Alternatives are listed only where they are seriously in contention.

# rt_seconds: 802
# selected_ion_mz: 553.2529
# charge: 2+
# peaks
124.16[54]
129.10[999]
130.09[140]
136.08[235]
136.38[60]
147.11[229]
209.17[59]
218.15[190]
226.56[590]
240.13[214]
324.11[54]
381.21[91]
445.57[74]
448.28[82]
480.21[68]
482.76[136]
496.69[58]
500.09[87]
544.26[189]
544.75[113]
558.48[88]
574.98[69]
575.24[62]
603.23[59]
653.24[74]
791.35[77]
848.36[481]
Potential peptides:
  EKGSC[+57.0215]YYAK - near certain
PTMs: carbamidomethylation on C5 | Elemental formula: C48H72N12O16S | Calculated monoisotopic mass: 1104.4910 Da | Precursor error: +0.2 ppm | Explained intensity: 57% | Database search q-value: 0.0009 | Source protein: Peptidase S8 (CBS1_04230, A0ABX5QSD6) | Protein positions: 503-511 | Species: Fervidobacterium changbaicum | Residues the ladder does not order: E1-K2, S4-Y6
Peak annotations: [(129.10, "y1-H2O"), (848.36, "y7"), (136.08, "imm. Y"), (147.11, "y1"), (240.13, "b2-H2O"), (218.15, "y2"), (130.09, "y1-NH3"), (381.21, "y3"), (791.35, "y6")]

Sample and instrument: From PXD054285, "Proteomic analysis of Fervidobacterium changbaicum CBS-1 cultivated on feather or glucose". Taxon: Fervidobacterium changbaicum. Experimental condition: strain: CBS-1; genome: CP026721. Peptides were produced with trypsin as the protease. Note that the instrument was Orbitrap Exploris 480.